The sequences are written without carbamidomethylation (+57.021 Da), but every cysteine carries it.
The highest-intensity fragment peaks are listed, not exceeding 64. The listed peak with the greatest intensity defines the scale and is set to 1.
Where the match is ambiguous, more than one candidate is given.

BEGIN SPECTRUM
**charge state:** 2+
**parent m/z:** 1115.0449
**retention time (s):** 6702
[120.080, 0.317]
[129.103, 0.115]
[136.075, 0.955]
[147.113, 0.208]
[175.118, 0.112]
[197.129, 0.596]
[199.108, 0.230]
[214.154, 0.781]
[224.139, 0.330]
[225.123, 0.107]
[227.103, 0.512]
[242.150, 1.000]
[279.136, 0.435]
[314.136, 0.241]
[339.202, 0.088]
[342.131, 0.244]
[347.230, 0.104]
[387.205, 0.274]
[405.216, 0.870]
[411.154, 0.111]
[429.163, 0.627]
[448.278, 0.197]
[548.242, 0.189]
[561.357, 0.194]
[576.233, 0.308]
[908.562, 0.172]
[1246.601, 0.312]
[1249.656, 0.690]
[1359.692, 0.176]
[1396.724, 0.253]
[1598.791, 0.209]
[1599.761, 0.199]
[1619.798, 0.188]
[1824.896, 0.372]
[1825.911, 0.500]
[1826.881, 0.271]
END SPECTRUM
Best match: QLYPESDFPEDFSILTTVK (very high, 99%)
Modified residues: none; Molecular formula: C103H153N21O34; Error: -6.1 ppm; Matched intensity: 79%; Source protein: Collagen alpha-1(V) chain (Col5a1, Q9JI03); Position in protein: 89-107
Annotated peaks: b2 = 242.150, imm. Y = 136.075, b3 = 405.216, a2 = 214.154, y11 = 1249.656, int. PESD = 429.163, int. PE = 227.103, y16 13C = 1825.911, y16 = 1824.896, b2-H2O = 224.139, imm. F = 120.080, int. PESDF = 576.233, b3-H2O = 387.205, y12 = 1396.724, int. PED = 342.131, int. PES = 314.136, int. PE-CO = 199.108, y14 = 1598.791, y1 = 147.113, y4 = 448.278, y5 = 561.357, y8 = 908.562, y1-H2O = 129.103, b2-NH3 = 225.123, y3 = 347.230

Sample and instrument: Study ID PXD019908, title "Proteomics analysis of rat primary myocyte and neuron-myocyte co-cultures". The sample analysed here came from Rattus norvegicus. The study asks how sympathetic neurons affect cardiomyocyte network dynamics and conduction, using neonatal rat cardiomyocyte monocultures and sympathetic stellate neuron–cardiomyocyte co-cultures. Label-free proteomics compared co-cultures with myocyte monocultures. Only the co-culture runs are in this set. Conditions of this sample: material: neonatal cardiomyocyte and sympathetic neuron co-culture cells; treatment: co-culture with sympathetic stellate neurons. Proteins were cut into peptides with trypsin. Mass spectrometer used: Q Exactive.